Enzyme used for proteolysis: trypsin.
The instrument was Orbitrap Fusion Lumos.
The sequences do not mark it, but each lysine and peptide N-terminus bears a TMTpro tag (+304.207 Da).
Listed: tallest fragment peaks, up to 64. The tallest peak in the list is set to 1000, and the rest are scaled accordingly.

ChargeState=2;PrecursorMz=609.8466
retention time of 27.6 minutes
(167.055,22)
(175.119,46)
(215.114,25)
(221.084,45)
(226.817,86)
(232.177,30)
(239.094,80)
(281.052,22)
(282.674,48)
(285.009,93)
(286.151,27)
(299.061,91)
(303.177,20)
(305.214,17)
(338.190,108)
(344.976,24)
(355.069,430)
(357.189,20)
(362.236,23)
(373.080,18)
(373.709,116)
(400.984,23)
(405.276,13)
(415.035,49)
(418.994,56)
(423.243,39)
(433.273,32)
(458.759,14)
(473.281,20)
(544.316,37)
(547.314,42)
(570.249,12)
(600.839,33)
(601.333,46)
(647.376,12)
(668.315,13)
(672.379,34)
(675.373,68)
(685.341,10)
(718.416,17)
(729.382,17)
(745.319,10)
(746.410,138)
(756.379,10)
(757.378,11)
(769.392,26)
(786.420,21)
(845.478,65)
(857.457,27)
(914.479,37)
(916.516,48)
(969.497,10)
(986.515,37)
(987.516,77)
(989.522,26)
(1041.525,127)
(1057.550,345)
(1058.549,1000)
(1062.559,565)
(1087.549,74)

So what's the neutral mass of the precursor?
It comes to 1217.679 Da, via (m/z − 1.00728) × 2.

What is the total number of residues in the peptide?
The peptide is 10 residues long.

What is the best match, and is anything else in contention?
{"GANQAVAAGR": "secure, 99%"}

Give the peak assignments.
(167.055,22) n/a
(175.119,46) y1
(215.114,25) y2-17
(221.084,45) n/a
(226.817,86) n/a
(232.177,30) n/a
(239.094,80) n/a
(281.052,22) n/a
(282.674,48) n/a
(285.009,93) n/a
(286.151,27) y3-17
(299.061,91) n/a
(303.177,20) y3
(305.214,17) cleaved tag
(338.190,108) n/a
(344.976,24) n/a
(355.069,430) n/a
(357.189,20) y4-17
(362.236,23) b1
(373.080,18) n/a
(373.709,116) n/a
(400.984,23) n/a
(405.276,13) a2
(415.035,49) n/a
(418.994,56) n/a
(423.243,39) n/a
(433.273,32) b2
(458.759,14) n/a
(473.281,20) y5
(544.316,37) y6
(547.314,42) b3
(570.249,12) n/a
(600.839,33) prec-18^2+
(601.333,46) prec-17^2+
(647.376,12) a4
(668.315,13) n/a
(672.379,34) y7
(675.373,68) b4
(685.341,10) n/a
(718.416,17) a5
(729.382,17) b5-17
(745.319,10) n/a
(746.410,138) b5
(756.379,10) n/a
(757.378,11) n/a
(769.392,26) y8-17
(786.420,21) y8
(845.478,65) b6
(857.457,27) y9
(914.479,37) n/a
(916.516,48) b7
(969.497,10) n/a
(986.515,37) n/a
(987.516,77) n/a
(989.522,26) n/a
(1041.525,127) n/a
(1057.550,345) n/a
(1058.549,1000) n/a
(1062.559,565) n/a
(1087.549,74) n/a

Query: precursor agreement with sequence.
Theory gives m/z 609.8473; the error is then -1.2 ppm.

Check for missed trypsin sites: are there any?
Zero missed sites.

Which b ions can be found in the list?
b1, b2, b3, b4, b5, b6 and b7.